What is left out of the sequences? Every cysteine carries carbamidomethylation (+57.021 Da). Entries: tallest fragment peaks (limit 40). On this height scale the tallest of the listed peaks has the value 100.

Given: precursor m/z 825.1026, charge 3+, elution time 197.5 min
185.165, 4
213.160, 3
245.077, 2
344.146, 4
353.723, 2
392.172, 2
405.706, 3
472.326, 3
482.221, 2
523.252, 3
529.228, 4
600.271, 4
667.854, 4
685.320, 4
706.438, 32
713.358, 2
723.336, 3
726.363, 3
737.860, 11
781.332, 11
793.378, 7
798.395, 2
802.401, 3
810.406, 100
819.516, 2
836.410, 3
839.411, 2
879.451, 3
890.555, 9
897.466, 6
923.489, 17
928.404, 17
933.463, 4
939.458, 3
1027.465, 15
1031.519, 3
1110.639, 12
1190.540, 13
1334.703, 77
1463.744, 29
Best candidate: VIIDEGAQAIEPSNLIPLAHGCR
Confidence in the match: probable
Modifications: only the fixed ones; Molecular formula: C107H177N31O34S; Calculated monoisotopic mass: 2472.2795 Da; Precursor mass error: +2.6 ppm; Intensity explained: 62%; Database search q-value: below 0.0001; Precursor neutral mass: 2472.286 Da; Residues the ladder does not order: V1-I2, I3-A9, P12-L15, G21-R23
Ions assigned: 392.172 [y(3)+ +GCR] | 529.228 [y(4)+ +H] | 600.271 [y(5)+ +A] | 713.358 [y(6)+ +L] | 810.406 [y(7)+ +P] | 405.706 [y(7)++] | 923.489 [y(8)+ +I] | 1334.703 [y(12)+] | 667.854 [y(12)++] | 1463.744 [y(13)+ +E] | 213.160 [b(2)+ +VI] | 897.466 [b(9)+] | 793.378 [y(7)-NH3+] | 879.451 [b(9)-H2O+] | 185.165 [a(2)+] | 245.077 [internal-DE]

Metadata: The study covers Homo sapiens and Toxoplasma gondii RH. Sample details: strain: RH AP2XII-1 mAID / AP2XI-2 mAID; material: infected human foreskin fibroblast cells; genotype: AP2XII-1 and AP2XI-2 conditional double knockdown (auxin-inducible degron); treatment: indole-3-acetic acid (AP2 depletion); time: 48 h; medium: DMEM with 10% fetal bovine serum. The protease used was trypsin. Acquisition was done on Q Exactive HF.